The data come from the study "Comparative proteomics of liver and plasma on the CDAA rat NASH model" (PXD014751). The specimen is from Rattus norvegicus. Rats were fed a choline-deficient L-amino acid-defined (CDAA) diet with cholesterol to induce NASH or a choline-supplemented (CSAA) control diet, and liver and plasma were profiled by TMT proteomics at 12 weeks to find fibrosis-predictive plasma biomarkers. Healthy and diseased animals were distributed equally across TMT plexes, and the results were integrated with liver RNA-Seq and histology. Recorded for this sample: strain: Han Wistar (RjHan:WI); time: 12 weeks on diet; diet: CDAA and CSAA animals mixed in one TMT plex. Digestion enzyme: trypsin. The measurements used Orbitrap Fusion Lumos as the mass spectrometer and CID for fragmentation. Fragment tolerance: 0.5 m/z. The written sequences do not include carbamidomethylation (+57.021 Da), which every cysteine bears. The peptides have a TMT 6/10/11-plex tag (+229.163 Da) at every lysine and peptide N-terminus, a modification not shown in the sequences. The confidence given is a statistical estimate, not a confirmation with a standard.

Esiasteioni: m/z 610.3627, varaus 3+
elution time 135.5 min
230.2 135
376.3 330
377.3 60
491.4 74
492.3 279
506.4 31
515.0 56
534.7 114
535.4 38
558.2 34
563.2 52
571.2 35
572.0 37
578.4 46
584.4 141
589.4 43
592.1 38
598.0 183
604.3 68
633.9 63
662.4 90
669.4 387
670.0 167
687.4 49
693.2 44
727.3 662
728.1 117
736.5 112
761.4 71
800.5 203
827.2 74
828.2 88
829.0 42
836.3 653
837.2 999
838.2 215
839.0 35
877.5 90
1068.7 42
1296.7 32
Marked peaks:
376.3,y1
506.4,y4++
1068.7,y5
534.7,y5++
584.4,y6++
633.9,y7++
669.4,y8++
377.3,b1
492.3,b2
563.2,b3
662.4,b4
761.4,b5
670.0,b8++
800.5,b6-H2O
727.3,b9++ or y9++
604.3,prec-H2O+++
Putative IDs:
1) FDAVVGYKDK [confident]
Chemical formula: C77[13C]12H140N15[15N]3O22
Theoretical neutral mass: 1828.0703 Da
Precursor mass error: -2.2 ppm
Intensity explained: 46%
Cleavages seen: 8 of 9
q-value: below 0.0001
Organism: Rattus norvegicus